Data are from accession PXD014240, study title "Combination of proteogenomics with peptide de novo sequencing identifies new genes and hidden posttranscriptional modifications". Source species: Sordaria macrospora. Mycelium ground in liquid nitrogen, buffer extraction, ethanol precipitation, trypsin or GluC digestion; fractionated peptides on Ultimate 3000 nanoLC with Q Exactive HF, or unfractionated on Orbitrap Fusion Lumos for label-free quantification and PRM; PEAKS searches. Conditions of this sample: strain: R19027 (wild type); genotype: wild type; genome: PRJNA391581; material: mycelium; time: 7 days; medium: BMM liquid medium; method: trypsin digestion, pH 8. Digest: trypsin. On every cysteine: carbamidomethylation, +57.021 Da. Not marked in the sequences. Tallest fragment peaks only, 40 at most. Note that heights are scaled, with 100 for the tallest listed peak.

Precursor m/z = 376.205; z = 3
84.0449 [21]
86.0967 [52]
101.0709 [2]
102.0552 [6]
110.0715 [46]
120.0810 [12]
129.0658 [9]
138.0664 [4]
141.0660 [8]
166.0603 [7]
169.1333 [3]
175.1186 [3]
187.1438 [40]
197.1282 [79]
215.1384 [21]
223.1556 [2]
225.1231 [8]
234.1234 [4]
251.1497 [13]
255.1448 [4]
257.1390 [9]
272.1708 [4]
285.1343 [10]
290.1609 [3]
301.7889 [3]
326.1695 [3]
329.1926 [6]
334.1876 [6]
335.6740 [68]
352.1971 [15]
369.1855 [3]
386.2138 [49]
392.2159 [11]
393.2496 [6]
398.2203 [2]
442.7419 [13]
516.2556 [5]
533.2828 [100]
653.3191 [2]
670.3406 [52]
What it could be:
- ELTIHFGGPR [confident]
Cleavages seen: 8 of 9
Source protein: Fatty acid synthase subunit beta (SMACR_00840, A0A8S8ZKQ6)
Position in protein: 1747-1756
Measured neutral mass: 1125.593 Da
Fragment matches:
  533.2828 y5
  335.6740 y6++
  670.3406 y6
  86.0967 imm L/I
  386.2138 y4
  110.0715 imm H
  215.1384 a2
  84.0449 imm E-H2O
  352.1971 int. TIH
  442.7419 y8++
  251.1497 int. IH
  120.0810 imm F
  392.2159 y7++
  285.1343 int. HF
  257.1390 int. HF-CO
  225.1231 b2-H2O
  334.1876 int. TIH-H2O
  102.0552 a1
  329.1926 y3
  516.2556 y5-NH3
  255.1448 y2-NH3
  272.1708 y2
  175.1186 y1
  326.1695 b3-H2O
  369.1855 y4-NH3
  653.3191 y6-NH3
  223.1556 int. IH-CO
  398.2203 int. IHF